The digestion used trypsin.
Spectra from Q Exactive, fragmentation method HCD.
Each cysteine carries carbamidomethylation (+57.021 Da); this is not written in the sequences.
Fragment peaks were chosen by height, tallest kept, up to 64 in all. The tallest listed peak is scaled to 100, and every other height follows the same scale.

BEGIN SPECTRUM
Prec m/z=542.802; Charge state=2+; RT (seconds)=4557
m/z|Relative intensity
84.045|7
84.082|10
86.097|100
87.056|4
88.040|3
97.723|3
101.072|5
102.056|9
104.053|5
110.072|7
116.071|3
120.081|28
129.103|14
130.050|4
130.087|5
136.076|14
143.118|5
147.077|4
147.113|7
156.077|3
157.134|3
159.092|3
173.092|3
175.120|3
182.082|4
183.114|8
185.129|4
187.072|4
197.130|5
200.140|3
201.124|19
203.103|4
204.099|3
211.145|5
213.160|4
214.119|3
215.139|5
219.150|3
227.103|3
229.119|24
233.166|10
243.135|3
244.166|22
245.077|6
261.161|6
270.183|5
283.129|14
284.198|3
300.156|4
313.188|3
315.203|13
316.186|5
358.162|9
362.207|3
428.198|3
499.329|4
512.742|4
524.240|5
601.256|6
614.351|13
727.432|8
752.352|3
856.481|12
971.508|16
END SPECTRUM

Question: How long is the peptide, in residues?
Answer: Peptide length = 10 residues.

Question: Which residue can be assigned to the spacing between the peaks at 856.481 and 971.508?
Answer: The step is 115.027; aspartate (D) has residue mass 115.027 and matches it.

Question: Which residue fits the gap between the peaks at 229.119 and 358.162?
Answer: They sit 129.043 apart, and that matches glutamate (E) (residue mass 129.043).

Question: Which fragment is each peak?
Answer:
mz,ion
86.10,Imm-L/I
229.12,b(2)
244.17,y(2)
201.12,a(2)
971.51,y(9)
129.10,y(1)-H2O
614.35,y(6)
315.20,y(3)
856.48,y(8)
84.08,Imm-K-NH3
102.06,Imm-E
358.16,b(3)
727.43,y(7)
84.05,Imm-E-H2O
147.11,y(1)
245.08,internal DE
215.14,internal EI-CO
130.09,y(1)-NH3
499.33,y(5)
300.16,internal IDA
185.13,internal AI
187.07,internal DA
157.13,internal AI-CO
243.14,internal EI
88.04,Imm-D

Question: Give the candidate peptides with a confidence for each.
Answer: IDEIDAIAPK
Estimated confidence: high
Not ruled out: none

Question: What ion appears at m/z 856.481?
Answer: That peak, m/z 856.481, is y(8): the last 8 residues (EIDAIAPK), charge 1+.

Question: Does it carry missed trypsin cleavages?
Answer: The peptide contains none.

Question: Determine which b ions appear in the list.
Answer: b2 and b3.